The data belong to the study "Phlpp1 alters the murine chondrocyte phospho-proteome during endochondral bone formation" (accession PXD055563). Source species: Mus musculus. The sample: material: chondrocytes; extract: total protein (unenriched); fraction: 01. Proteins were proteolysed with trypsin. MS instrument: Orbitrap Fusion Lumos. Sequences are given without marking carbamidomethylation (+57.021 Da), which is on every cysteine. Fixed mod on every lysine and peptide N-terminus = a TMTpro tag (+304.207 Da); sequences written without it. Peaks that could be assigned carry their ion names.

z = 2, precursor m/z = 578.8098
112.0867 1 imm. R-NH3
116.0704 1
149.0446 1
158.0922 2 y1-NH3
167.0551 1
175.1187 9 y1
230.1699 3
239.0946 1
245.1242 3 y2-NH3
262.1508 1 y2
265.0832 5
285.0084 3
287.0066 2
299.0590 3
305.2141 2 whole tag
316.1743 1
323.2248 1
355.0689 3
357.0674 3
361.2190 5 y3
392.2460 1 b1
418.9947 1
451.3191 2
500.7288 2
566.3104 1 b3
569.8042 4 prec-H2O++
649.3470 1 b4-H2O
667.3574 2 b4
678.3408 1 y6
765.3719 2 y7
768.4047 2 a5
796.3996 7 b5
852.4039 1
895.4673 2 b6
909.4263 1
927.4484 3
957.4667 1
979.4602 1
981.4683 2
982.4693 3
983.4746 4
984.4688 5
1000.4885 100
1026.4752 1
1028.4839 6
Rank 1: SSSTEVSR
How sure: 99%
Formula: C40[13C]7H82N12[15N]2O19; Mass error: -0.5 ppm; Protein match: SAFB-like transcription modulator (Sltm, Q8CH25); Position in protein: 433-440; Organism: Mus musculus; Stretches of unproven order: none